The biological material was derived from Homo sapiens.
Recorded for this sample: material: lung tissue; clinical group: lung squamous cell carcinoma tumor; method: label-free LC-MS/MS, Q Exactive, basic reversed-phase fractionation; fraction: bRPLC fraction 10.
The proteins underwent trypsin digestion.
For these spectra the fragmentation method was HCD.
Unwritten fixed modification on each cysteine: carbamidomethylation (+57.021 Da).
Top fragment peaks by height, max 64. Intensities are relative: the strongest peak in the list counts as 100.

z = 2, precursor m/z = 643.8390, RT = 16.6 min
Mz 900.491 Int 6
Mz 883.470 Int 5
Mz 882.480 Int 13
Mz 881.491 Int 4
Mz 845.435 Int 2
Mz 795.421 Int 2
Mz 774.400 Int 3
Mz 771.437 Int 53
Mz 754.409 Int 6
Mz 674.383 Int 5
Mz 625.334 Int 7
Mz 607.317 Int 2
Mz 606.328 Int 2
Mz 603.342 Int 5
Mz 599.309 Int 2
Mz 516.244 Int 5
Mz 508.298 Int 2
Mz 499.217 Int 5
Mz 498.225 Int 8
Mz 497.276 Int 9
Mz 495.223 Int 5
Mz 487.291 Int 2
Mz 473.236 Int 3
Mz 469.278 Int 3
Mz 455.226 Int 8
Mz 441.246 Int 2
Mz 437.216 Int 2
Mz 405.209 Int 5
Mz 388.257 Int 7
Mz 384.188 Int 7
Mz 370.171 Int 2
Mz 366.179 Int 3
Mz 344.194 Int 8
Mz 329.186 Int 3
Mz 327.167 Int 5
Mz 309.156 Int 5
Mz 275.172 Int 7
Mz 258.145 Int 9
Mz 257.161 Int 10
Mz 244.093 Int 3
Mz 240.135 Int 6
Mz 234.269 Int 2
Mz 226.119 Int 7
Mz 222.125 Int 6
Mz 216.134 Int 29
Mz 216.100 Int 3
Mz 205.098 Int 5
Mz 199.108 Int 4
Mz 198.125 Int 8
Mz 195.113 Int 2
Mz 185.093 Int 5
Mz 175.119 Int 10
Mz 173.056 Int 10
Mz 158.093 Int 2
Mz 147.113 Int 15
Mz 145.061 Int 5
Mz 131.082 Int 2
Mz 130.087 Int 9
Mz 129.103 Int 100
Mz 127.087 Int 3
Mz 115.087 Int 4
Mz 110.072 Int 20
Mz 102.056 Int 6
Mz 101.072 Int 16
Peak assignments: 147.113 -> y1 +K, 275.172 -> y2 +Q, 388.257 -> y3 +L, 603.342 -> y5 +SQ, 674.383 -> y6 +A, 771.437 -> y7 +P, 173.056 -> b1 +(carb)-E, 516.244 -> b4 +SKQ, 129.103 -> y1-H2O, 130.087 -> y1-NH3, 257.161 -> y2-H2O, 258.145 -> y2-NH3, 329.186 -> y6-NH3++, 754.409 -> y7-NH3, 881.491 -> y8-H2O, 441.246 -> y8-H2O++, 370.171 -> b3-H2O, 499.217 -> b4-NH3, 145.061 -> a1, 344.194 -> SKQ internal, 384.188 -> QPAS internal, 497.276 -> PASQL internal, 625.334 -> PASQLQ internal, 101.072 -> immonium Q, 102.056 -> immonium E
What it could be:
  (carb)-ESKQPASQLQK - 99%
Theoretical neutral mass: 1285.6626 Da; Precursor mass error: +0.6 ppm; Backbone bonds with an ion: 7 of 10; Order not fixed by the main ion series: S2-Q4, S7-Q8